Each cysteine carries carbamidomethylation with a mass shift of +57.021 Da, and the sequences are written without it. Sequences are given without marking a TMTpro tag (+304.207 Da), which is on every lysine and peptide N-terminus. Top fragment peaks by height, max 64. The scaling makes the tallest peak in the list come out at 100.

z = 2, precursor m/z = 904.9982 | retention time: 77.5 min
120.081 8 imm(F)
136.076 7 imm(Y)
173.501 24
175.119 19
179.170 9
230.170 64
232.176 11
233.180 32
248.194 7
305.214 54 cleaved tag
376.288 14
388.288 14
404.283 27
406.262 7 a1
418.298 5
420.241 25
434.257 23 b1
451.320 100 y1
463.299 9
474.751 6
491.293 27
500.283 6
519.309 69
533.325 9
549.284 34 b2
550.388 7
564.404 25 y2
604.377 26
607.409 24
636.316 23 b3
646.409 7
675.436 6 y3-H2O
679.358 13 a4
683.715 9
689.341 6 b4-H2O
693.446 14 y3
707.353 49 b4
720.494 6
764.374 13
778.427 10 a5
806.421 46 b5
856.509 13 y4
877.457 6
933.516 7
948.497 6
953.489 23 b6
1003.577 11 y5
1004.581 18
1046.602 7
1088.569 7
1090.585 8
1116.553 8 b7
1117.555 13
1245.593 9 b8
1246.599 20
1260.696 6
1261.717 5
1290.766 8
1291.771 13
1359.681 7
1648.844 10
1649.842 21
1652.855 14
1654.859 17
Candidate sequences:
#1 EDSAVFYELK - 0.99
Monoisotopic mass: 1807.9853 Da; Matched intensity: 42%; Protein match: Probable ATP-dependent RNA helicase DDX23 (Ddx23, A6KC96); Species: Rattus norvegicus; Precursor neutral mass: 1807.982 Da; Residues whose order the peaks leave open: none

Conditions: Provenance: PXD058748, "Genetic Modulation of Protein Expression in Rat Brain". Sample source (organism): Rattus norvegicus. Experimental condition: material: whole brain. Enzyme used for proteolysis: trypsin. Fragmentation: HCD; instrument: Orbitrap Fusion.